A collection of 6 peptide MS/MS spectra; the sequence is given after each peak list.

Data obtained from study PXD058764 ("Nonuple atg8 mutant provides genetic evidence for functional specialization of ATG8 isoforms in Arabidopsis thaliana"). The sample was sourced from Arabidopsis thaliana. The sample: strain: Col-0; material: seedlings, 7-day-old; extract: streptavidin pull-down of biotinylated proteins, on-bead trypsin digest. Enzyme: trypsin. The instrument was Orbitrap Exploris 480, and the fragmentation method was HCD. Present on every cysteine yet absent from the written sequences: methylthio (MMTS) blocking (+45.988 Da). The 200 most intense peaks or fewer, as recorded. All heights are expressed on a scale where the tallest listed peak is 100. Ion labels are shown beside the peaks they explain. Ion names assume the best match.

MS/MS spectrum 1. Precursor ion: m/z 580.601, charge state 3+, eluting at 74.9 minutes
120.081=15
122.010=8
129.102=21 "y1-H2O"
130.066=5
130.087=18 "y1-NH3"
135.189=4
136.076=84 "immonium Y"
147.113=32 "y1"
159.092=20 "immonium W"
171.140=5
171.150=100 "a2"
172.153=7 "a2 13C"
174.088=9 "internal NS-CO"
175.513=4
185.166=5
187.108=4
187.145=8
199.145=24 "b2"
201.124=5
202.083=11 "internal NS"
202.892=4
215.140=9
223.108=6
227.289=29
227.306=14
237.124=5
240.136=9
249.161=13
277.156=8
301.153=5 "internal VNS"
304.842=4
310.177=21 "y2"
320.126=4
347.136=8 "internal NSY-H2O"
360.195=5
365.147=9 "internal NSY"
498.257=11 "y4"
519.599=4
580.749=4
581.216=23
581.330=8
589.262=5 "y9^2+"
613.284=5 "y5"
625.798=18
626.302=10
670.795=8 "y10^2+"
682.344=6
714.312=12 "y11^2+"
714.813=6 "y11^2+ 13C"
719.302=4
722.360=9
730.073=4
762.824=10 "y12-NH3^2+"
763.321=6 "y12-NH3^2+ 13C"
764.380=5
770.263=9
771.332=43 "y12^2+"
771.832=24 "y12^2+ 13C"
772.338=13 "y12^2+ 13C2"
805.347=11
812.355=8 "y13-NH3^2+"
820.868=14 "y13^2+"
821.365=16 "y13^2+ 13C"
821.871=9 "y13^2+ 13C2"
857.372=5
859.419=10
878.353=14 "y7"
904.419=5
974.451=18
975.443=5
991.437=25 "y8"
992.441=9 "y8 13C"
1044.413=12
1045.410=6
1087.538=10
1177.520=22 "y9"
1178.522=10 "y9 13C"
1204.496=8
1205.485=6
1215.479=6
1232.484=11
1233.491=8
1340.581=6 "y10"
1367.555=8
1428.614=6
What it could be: {"VVNSYWLNEDSTYK with a sodium ion in place of a proton (+21.982 Da) (unlocalised)": "90%"}

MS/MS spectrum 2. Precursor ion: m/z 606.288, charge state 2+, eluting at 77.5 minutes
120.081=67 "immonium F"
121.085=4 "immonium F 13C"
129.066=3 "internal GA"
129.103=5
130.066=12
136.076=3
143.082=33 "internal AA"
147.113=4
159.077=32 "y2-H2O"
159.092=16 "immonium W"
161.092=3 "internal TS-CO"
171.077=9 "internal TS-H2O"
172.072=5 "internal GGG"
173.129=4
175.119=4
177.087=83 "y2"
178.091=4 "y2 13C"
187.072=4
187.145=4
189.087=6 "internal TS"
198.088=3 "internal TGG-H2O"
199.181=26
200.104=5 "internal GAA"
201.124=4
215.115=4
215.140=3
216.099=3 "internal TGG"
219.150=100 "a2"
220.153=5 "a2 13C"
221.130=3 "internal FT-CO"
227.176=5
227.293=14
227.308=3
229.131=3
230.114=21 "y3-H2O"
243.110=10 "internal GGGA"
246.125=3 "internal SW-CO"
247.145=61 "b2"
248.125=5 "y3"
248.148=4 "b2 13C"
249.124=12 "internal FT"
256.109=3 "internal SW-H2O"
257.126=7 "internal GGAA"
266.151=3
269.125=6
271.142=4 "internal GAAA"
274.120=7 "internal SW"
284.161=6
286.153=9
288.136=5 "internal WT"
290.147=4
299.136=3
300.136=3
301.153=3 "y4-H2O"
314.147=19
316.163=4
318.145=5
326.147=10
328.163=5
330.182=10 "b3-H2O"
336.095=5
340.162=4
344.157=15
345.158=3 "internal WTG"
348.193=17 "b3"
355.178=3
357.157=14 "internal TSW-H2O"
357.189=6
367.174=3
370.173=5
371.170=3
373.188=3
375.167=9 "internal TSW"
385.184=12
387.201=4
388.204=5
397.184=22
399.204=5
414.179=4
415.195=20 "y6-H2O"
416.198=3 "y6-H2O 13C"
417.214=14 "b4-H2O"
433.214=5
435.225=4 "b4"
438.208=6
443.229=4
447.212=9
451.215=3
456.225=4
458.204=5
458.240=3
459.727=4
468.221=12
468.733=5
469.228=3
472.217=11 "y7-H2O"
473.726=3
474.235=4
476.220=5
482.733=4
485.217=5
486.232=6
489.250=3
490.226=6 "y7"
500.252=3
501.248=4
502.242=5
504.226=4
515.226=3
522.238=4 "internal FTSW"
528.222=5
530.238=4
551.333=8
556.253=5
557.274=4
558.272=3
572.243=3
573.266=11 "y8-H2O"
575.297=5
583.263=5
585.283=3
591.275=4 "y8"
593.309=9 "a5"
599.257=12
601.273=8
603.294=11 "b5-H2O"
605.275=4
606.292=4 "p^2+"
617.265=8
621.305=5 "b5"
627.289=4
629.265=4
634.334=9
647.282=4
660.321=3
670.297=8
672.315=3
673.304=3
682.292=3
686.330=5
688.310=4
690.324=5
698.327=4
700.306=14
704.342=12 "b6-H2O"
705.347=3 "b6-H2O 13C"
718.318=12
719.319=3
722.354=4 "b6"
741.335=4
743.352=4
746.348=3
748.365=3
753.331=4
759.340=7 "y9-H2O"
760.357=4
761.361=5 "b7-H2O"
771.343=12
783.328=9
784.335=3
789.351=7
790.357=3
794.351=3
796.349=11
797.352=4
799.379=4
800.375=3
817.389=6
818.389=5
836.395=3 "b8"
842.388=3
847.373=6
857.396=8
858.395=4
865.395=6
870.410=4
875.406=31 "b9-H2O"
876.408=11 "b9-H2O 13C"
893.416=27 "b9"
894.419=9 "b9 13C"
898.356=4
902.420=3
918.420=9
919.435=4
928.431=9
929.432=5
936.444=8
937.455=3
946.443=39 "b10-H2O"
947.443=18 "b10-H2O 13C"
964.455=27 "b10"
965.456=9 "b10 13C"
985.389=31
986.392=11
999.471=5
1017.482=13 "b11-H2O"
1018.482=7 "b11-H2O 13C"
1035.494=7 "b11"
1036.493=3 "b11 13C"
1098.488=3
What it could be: {"VFTSWTGGGAAAS": "99%"}
Protein: Protease 1 (P15636); Order taken from the database: V1-F2, A12-S13

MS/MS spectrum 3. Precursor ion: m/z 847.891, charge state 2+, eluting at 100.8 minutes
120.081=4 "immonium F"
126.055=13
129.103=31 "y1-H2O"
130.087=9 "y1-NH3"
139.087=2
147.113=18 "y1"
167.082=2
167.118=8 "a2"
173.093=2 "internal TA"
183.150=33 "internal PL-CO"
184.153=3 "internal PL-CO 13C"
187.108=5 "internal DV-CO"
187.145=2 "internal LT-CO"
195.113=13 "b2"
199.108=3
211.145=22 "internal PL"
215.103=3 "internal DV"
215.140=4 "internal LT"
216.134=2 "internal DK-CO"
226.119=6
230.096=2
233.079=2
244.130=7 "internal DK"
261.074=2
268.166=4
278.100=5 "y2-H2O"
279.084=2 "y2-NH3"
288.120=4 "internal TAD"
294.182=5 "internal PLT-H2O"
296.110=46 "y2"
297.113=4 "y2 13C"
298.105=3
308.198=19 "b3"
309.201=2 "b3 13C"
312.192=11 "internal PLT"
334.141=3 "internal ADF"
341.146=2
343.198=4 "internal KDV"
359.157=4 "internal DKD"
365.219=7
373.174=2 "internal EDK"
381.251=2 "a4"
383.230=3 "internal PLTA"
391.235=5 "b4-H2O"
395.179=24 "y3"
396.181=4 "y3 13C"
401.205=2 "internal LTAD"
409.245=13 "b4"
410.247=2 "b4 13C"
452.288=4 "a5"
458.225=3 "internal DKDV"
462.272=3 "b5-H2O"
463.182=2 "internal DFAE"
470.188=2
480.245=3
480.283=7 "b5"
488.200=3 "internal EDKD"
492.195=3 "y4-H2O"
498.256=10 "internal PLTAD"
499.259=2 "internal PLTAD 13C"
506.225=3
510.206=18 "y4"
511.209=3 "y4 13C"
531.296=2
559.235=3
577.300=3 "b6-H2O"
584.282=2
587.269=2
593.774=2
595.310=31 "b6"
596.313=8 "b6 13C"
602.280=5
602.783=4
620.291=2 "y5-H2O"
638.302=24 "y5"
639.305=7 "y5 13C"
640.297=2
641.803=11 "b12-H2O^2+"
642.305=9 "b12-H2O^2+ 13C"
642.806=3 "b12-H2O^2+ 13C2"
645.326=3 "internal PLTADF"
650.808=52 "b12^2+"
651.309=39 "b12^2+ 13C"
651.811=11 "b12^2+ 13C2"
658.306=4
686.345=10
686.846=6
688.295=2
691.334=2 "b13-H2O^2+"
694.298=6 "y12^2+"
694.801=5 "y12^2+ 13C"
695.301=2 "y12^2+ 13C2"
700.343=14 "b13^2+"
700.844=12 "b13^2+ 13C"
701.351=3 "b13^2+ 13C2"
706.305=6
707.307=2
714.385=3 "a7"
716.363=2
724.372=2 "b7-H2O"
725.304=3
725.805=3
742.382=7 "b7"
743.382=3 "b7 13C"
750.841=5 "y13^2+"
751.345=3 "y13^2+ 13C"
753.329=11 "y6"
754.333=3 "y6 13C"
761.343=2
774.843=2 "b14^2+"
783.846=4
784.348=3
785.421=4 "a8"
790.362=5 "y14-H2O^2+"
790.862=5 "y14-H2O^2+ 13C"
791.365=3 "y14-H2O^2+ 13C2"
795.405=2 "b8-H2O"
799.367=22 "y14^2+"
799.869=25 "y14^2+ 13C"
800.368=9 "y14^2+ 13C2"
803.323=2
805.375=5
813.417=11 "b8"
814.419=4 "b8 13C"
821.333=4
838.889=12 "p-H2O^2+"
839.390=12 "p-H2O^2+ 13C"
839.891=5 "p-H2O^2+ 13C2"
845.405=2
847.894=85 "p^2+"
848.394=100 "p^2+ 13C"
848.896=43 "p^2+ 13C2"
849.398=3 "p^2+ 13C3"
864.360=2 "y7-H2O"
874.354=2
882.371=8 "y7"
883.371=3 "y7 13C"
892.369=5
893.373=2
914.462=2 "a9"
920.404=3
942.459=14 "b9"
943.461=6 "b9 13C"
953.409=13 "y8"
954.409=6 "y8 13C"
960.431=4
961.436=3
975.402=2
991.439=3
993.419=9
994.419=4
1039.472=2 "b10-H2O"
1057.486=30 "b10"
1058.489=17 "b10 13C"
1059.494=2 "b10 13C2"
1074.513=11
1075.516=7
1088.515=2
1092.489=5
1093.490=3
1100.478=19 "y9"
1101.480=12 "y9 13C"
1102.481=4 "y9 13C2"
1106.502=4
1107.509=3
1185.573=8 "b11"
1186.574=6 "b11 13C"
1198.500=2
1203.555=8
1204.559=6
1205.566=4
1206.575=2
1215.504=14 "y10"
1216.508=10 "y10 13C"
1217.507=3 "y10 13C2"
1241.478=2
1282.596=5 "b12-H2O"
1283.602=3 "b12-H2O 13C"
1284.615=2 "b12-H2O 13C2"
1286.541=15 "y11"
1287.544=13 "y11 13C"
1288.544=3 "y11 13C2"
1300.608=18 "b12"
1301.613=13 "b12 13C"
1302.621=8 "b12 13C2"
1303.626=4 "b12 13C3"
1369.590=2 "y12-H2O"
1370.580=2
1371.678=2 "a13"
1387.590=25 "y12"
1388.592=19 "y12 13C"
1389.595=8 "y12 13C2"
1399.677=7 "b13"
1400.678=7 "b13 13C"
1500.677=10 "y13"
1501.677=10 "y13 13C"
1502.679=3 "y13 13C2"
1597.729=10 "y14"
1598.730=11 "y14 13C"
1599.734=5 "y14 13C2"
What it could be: {"PPLTADFAEDKDVCK": "99%"}
Protein: Albumin (ALB, P02769); Order taken from the database: none

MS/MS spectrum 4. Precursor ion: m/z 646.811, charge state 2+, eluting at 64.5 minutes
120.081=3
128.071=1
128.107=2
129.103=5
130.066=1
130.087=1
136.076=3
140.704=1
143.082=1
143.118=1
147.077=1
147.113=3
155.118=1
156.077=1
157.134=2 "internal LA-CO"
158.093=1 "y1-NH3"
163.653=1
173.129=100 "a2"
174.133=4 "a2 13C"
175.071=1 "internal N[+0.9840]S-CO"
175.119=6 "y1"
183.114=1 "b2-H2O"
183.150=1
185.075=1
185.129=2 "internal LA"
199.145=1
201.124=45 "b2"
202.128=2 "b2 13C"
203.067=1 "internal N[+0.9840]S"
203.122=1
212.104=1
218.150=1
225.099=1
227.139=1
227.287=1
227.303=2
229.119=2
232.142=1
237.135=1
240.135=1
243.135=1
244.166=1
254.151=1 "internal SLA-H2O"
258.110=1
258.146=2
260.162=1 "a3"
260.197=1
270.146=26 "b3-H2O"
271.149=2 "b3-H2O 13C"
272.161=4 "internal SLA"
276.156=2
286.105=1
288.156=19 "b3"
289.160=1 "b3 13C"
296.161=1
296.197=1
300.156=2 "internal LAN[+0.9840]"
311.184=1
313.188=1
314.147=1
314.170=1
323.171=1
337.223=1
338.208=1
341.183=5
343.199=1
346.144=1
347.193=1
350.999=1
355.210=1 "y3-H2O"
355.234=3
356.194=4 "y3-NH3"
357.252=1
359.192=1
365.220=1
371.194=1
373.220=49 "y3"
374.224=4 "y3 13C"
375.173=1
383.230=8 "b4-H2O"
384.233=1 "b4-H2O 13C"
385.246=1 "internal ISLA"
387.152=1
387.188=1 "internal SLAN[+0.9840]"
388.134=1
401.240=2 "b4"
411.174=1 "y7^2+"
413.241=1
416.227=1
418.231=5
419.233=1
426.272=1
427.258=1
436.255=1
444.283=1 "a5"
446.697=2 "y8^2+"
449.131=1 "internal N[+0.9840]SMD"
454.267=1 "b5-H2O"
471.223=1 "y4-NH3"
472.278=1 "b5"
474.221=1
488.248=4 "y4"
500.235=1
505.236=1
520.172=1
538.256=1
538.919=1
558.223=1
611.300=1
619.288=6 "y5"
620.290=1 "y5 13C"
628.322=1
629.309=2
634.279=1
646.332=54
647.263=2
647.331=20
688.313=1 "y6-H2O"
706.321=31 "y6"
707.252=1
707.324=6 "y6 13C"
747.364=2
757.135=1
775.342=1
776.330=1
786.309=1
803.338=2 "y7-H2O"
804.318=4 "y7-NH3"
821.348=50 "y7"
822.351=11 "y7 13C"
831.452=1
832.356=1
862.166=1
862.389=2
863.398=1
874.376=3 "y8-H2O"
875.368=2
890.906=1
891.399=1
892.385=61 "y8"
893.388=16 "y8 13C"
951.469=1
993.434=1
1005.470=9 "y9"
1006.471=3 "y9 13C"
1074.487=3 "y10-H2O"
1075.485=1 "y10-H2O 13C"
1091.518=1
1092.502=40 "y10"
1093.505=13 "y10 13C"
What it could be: {"SISLAN[+0.9840]SMDPTR": "99%"}
Order taken from the database: S1-I2, P10-T11

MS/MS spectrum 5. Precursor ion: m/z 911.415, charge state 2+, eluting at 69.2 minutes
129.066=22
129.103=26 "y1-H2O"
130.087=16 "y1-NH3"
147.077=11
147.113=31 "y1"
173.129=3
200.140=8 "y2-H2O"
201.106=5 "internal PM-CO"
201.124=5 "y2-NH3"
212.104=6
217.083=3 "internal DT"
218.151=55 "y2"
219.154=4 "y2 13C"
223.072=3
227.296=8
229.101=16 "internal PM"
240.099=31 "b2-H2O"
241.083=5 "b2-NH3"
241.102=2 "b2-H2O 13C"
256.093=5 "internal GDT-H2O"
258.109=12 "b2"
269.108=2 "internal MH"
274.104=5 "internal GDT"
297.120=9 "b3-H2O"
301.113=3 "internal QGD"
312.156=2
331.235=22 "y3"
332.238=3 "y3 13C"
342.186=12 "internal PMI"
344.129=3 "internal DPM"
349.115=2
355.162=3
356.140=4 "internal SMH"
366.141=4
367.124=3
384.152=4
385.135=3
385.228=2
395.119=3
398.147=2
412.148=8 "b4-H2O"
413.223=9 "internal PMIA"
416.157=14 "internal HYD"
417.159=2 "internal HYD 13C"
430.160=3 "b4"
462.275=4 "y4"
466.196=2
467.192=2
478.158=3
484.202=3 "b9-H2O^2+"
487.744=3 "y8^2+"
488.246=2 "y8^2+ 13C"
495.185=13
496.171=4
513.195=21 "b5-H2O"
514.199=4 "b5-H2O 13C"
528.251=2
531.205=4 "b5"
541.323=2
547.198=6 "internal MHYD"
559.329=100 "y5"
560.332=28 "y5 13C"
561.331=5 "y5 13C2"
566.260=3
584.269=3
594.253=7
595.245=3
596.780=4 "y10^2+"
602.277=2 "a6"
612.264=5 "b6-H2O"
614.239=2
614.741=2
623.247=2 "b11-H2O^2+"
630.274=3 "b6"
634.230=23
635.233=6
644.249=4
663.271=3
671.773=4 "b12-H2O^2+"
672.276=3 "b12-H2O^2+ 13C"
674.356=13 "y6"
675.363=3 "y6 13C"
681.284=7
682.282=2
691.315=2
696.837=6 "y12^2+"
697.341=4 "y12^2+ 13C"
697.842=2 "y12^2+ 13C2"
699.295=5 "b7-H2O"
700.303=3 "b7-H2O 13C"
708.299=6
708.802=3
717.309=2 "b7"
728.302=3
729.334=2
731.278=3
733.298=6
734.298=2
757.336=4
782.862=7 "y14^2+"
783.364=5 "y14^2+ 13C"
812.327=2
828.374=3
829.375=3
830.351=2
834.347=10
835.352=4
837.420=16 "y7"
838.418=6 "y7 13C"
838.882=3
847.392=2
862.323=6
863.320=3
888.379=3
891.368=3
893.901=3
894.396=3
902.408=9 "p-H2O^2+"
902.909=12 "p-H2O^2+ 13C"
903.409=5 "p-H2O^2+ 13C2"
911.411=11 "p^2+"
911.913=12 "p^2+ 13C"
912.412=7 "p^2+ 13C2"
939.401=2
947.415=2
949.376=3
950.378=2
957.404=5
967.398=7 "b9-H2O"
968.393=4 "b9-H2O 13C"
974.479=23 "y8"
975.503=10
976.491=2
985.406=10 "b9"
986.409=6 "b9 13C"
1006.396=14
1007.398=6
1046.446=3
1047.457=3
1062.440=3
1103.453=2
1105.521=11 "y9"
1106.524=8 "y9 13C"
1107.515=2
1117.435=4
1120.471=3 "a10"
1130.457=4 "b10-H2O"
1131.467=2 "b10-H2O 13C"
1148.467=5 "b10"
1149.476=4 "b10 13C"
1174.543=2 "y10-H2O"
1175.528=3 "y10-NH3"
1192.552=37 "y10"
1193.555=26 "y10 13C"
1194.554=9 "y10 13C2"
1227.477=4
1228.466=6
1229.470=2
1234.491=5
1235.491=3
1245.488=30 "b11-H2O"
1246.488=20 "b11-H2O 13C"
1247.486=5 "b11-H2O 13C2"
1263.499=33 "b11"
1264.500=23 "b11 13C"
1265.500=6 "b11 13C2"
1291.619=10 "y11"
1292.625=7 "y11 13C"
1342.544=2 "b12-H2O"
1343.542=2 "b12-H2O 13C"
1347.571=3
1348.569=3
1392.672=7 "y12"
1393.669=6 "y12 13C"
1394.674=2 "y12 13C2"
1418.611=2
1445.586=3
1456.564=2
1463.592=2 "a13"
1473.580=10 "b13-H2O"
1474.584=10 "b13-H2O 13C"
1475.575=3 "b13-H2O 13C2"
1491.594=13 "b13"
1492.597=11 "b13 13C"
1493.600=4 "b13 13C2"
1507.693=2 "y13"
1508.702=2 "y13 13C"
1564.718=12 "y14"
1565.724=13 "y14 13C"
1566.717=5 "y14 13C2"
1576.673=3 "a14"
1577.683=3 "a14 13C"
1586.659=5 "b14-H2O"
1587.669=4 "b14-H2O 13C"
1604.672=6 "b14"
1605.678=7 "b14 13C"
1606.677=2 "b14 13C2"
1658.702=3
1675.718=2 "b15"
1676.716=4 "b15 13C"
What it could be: {"EQGDTVSMHYDPMIAK": "99%"}
Order taken from the database: E1-Q2

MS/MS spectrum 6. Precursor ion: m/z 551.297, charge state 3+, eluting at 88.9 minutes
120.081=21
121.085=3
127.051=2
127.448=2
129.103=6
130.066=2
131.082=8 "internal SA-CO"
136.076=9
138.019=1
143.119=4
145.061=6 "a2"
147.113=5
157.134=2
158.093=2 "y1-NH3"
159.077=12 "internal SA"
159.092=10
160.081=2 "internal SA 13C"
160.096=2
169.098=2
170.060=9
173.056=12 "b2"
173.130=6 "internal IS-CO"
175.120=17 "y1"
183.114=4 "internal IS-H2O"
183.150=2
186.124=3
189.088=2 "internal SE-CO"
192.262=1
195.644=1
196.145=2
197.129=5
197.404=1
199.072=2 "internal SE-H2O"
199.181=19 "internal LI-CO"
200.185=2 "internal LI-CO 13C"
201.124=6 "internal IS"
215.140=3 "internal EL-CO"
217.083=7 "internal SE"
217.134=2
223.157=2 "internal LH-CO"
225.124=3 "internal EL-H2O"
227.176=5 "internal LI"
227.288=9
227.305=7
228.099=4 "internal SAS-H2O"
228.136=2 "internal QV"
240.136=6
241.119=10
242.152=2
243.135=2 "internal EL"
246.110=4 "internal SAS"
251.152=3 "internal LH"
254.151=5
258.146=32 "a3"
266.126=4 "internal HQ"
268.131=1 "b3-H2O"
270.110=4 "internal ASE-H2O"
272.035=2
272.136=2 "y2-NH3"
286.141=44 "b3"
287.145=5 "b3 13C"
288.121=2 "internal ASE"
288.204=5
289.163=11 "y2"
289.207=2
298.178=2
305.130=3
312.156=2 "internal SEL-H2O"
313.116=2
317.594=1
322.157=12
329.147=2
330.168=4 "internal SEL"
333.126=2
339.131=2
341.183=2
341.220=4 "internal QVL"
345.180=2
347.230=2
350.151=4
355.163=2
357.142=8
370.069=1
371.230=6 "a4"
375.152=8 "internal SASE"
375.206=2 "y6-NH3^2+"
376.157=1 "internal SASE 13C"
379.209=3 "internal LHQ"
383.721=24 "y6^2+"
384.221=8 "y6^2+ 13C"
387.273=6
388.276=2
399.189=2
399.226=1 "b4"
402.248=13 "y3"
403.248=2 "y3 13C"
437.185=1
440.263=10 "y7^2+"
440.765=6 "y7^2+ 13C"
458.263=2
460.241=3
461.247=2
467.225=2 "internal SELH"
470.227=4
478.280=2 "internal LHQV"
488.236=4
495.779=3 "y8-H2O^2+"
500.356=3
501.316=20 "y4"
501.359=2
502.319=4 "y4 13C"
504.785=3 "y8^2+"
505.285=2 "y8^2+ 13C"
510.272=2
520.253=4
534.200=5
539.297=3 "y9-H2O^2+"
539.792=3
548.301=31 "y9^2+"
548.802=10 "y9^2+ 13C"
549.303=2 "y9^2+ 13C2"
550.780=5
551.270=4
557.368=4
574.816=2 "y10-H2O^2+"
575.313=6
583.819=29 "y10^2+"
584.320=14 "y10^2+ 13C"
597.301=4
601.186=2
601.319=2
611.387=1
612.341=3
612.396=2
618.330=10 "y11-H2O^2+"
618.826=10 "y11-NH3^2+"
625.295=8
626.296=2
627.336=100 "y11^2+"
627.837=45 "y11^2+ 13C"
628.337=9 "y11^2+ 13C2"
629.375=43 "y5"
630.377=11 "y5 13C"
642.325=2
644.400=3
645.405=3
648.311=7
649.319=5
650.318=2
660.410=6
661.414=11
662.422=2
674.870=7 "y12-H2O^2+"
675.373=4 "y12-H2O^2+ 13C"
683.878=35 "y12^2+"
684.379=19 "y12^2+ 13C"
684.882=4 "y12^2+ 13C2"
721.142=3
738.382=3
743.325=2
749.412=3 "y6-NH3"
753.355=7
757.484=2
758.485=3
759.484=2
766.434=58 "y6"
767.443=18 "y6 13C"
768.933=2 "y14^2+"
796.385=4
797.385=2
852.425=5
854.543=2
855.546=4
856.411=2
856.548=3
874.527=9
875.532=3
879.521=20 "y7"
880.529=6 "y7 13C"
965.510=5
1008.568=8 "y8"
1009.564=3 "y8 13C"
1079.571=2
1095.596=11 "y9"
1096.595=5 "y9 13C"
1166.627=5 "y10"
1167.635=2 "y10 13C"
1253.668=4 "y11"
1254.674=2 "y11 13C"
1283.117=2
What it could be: {"N[+0.9840]GLISASELHQVLNR": "98%"}
Protein: Probable calcium-binding protein CML27 (CML27, Q9LE22); Order taken from the database: none